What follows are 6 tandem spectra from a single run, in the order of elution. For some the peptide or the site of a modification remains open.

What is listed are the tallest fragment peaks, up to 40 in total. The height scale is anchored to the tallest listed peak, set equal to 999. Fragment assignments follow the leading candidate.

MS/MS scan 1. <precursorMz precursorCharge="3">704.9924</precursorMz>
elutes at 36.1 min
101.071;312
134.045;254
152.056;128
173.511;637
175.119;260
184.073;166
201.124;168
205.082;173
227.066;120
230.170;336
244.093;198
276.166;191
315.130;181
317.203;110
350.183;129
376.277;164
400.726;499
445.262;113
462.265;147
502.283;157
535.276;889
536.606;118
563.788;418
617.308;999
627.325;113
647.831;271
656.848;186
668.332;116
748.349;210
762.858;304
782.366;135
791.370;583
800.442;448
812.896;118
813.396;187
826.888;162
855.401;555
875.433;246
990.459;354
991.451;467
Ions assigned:
- 134.05: y1
- 205.08: y2
- 800.44: b5
- 400.73: b5 2+
- 535.28: b8 2+
- 563.79: b9 2+
- 647.83: b11 2+
- 762.86: b13 2+
- 791.37: b14 2+
- 826.89: b15 2+
- 855.40: b16 2+
- 990.46: b19 2+
- 315.13: y3-H2O
- 782.37: b14-H2O 2+
- 244.09: int DGA
- 101.07: immonium Q
- 230.17: whole tag
Top candidate: (tmt)-LREGDGPDGPADDGAGAQAD, 0.99
Monoisotopic mass: 2111.9559 Da
Matched intensity: 54%
From protein: Pro-opiomelanocortin (POMC, P01189)

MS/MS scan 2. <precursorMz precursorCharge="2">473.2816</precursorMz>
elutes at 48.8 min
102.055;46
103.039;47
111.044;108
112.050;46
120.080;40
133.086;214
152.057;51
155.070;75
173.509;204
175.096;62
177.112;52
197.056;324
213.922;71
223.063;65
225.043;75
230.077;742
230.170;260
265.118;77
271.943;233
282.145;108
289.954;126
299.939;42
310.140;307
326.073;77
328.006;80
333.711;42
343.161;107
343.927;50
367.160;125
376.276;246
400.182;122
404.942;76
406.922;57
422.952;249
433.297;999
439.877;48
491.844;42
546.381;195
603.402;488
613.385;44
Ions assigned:
- 376.28: y1
- 433.30: y2
- 546.38: y3
- 603.40: y4
- 343.16: b3
- 400.18: b4
- 102.06: immonium E
- 230.17: whole tag
Top candidate: VENGLGK(tmt), 0.90
Monoisotopic mass: 944.5494 Da
Matched intensity: 38%
From protein: Tyrosine-protein kinase BAZ1B (BAZ1B, Q9UIG0)

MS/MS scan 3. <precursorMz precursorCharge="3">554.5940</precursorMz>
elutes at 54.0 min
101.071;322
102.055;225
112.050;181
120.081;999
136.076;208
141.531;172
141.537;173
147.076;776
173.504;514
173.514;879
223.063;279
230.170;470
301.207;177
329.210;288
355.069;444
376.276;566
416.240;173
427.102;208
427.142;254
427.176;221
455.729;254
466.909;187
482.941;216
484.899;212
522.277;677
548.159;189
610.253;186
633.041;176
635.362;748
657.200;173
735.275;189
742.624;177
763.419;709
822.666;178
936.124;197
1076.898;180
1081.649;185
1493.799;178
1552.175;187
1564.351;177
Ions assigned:
- 147.08: y1
- 522.28: b2
- 635.36: b3
- 763.42: b4
- 101.07: immonium Q
- 102.06: immonium E
- 120.08: immonium F
- 136.08: immonium Y
- 230.17: whole tag
Top candidate: (tmt)-EYLQM(ox)AQN(deam)GSFQ, 0.25

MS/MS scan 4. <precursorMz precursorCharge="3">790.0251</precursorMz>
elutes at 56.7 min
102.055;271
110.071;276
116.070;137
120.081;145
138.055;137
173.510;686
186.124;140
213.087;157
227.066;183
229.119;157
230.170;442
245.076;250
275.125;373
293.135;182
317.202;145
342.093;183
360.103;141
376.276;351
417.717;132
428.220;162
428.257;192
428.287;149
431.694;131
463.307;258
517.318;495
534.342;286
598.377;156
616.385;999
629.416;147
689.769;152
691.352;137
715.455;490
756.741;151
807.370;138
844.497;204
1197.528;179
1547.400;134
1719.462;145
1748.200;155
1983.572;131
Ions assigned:
- 293.14: y2
- 317.20: b1
- 517.32: b3
- 616.39: b4
- 715.46: b5
- 844.50: b6
- 275.13: y2-H2O
- 598.38: b4-H2O
- 342.09: int EDD-H2O
- 360.10: int EDD
- 102.06: immonium E
- 110.07: immonium H
- 230.17: whole tag
Top candidate: (tmt)-SVTVVEDDEDEDGDDLLHH, 0.90
Monoisotopic mass: 2367.0553 Da
Matched intensity: 46%
From protein: Prelamin-A/C (LMNA, P02545)

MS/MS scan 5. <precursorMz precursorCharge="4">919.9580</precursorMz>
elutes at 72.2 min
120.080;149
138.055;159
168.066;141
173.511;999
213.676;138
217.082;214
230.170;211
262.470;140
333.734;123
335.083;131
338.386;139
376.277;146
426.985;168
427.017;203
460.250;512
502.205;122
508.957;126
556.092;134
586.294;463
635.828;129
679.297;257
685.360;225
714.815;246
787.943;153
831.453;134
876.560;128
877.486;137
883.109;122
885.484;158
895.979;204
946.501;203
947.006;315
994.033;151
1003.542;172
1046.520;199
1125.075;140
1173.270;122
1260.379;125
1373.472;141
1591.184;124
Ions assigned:
- 460.25: y4
- 714.82: y13 2+
- 877.49: b5
- 787.94: b9 2+
- 831.45: b10 2+
- 895.98: b11 2+
- 946.50: b12 2+
- 586.29: y6-H3PO4
- 685.36: y7-H3PO4
- 885.48: y9-H3PO4
- 994.03: b13-H2O 2+
- 230.17: whole tag
- 947.01: b12 2+ isotope
Top candidate: (tmt)-IYLEENPEK(tmt)SETIQDTDTQSLVGS(ph)PSTR isolated at M+1, 0.40

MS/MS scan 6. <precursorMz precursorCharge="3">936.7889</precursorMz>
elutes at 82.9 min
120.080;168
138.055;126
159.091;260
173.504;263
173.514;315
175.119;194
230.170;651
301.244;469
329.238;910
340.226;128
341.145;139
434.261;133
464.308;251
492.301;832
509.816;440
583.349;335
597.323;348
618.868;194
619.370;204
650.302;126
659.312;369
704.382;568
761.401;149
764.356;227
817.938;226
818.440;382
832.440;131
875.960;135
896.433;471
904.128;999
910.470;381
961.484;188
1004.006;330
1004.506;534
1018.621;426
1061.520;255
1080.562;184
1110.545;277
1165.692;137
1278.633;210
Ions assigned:
- 175.12: y1
- 340.23: y3 2+
- 1018.62: y6
- 509.82: y6 2+
- 1165.69: y7
- 583.35: y7 2+
- 618.87: y8 2+
- 329.24: b1
- 492.30: b2
- 817.94: y12-H3PO4 2+
- 1004.01: y16-H3PO4 2+
- 301.24: a1
- 464.31: a2
- 120.08: immonium F
- 230.17: whole tag
- 619.37: y8 2+ isotope
- 818.44: y12-H3PO4 2+ isotope
- 1004.51: y16-H3PO4 2+ isotope
Top candidate: (tmt)-VYPNGAEDES(ph)AEAFPLEFK(tmt)R isolated at M+1, 0.40

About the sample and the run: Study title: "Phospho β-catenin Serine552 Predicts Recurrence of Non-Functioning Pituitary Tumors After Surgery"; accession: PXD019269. The sample comes from Homo sapiens. SDS lysis of frozen tumour tissue, pooling per subgroup, trypsin digestion, TMT 4-plex labelling, basic pH RP fractionation into 12 fractions, TiO2 phosphopeptide enrichment; nanoLC-MS/MS on Orbitrap Fusion/Velos, HCD, data-dependent. Proteolysis was carried out with trypsin. Fragment ions were generated by HCD.